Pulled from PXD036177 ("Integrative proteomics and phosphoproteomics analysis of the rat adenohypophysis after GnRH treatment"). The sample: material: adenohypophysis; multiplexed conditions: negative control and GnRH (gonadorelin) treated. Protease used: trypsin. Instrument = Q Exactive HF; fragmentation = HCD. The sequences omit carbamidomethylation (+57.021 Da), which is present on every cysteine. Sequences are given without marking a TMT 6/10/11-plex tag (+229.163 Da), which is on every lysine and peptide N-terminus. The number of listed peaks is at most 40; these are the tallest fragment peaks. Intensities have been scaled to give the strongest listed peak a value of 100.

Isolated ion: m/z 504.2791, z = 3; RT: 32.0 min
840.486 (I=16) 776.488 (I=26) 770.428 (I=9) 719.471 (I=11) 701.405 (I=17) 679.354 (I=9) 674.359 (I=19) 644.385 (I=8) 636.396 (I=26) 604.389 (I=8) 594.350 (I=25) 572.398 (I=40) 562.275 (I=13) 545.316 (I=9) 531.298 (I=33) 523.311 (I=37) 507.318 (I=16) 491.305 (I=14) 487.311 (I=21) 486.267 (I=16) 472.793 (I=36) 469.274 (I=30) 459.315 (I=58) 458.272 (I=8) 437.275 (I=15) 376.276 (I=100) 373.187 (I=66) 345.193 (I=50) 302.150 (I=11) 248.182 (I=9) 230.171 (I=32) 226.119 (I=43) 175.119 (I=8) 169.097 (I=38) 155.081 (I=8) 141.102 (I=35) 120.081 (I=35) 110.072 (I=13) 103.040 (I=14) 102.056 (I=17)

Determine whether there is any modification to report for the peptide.
Negative.

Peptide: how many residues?
Residue count: 10.

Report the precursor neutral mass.
Neutral mass: 1509.815 Da; formula: (m/z − 1.00728) × 3.

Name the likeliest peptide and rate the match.
1) SVDLGSESMK - 99%

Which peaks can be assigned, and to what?
y_1 376.276; b_3 531.298; cleaved tag 230.171; y_3 594.350; b_5 701.405; imm E 102.056; y_2 507.318; b_6-H2O 770.428; b_4 644.385

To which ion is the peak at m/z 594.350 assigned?
The ion y_3 accounts for m/z 594.350: the last 3 residues (SMK), charge 1+.

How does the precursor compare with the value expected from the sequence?
m/z calculated: 504.2778. Resulting error: +2.7 ppm.